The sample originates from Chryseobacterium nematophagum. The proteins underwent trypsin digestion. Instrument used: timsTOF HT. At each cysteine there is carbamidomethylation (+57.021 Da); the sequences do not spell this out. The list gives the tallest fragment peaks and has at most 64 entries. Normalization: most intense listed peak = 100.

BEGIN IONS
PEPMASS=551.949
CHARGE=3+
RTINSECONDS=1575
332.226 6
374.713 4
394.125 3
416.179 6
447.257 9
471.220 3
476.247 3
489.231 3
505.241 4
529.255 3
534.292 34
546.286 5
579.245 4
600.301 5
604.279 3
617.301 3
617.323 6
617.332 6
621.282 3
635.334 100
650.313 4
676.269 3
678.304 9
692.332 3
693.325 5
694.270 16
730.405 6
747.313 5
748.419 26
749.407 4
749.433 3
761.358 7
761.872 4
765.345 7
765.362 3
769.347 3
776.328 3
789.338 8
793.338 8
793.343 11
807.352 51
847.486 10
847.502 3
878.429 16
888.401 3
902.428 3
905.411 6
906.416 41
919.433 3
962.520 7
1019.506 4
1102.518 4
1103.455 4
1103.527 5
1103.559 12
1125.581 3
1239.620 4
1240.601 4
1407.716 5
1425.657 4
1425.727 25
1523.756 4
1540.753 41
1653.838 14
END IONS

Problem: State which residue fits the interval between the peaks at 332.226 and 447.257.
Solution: With a residue mass of 115.027, aspartate (D) matches the gap of 115.031.

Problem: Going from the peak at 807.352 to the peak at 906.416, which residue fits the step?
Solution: The peaks are 99.064 apart, matching valine (V) with residue mass 99.068.

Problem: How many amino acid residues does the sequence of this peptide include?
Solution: Number of residues: 15.

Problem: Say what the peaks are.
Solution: y3 +KGK (332.226), y4 +D (447.257), y5 +S (534.292), y6 +T (635.334), y7 +L (748.419), y7++ (374.713), y8 +V (847.486), y9 +N[Deamidated] (962.520), y10 +Y (1125.581), y11 +D (1240.601), y13 +GK (1425.727), y14 +D (1540.753), b5 (529.255), b6 +Y (692.332), b7 +N[Deamidated] (807.352), b8 +V (906.416), b9 +L (1019.506), y6-H2O (617.323), y7-H2O (730.405), y13-H2O (1407.716), y14-H2O++ (761.872), b7-H2O (789.338), b8-H2O (888.401), b10-NH3 (1103.527), a8 (878.429), p (1653.838), int DYN[Deamidated] (394.125), int DGKD (416.179)

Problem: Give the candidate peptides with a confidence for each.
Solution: IDGKDYN[Deamidated]VLTSDKGK
Match confidence: 99%